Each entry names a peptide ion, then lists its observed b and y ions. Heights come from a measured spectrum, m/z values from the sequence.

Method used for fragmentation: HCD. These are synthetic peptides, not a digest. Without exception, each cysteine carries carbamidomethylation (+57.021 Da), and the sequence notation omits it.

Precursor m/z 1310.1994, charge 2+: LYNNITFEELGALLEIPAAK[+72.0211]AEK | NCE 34
-----
picco 147.113 int. 5 "y1"
picco 277.155 int. 5 "b2"
picco 347.193 int. 10 "y3"
picco 505.241 int. 14 "b4"
picco 547.309 int. 19 "y4"
picco 618.346 int. 12 "y5"
picco 689.383 int. 7 "y6"
picco 786.436 int. 100 "y7"
picco 899.520 int. 20 "y8"
picco 1028.562 int. 9 "y9"
picco 1141.646 int. 7 "y10"
picco 1254.730 int. 6 "y11"
picco 1382.789 int. 10 "y13"
-----

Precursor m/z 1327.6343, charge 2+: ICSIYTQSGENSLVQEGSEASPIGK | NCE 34
-----
picco 204.134 int. 43 "y2"
picco 274.122 int. 35 "b2"
picco 317.218 int. 7 "y3"
picco 361.154 int. 64 "b3"
picco 414.271 int. 100 "y4"
picco 474.238 int. 8 "b4"
picco 501.303 int. 37 "y5"
picco 572.340 int. 24 "y6"
picco 637.301 int. 4 "b5"
picco 701.383 int. 12 "y7"
picco 788.415 int. 11 "y8"
picco 845.436 int. 42 "y9"
picco 866.408 int. 5 "b7"
picco 974.479 int. 29 "y10"
picco 1102.537 int. 32 "y11"
picco 1201.606 int. 23 "y12"
picco 1314.690 int. 9 "y13"
picco 1401.722 int. 12 "y14"
picco 1515.765 int. 9 "y15"
picco 1701.829 int. 8 "y17"
picco 1788.861 int. 12 "y18"
-----

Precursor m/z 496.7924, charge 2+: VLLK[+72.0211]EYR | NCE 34
-----
picco 175.119 int. 20 "y1"
picco 213.160 int. 24 "b2"
picco 334.174 int. 3 "y4^2+"
picco 338.182 int. 22 "y2"
picco 390.716 int. 12 "y5^2+"
picco 447.258 int. 2 "y6^2+"
picco 467.225 int. 17 "y3"
picco 667.341 int. 49 "y4"
picco 780.425 int. 100 "y5"
picco 893.509 int. 25 "y6"
-----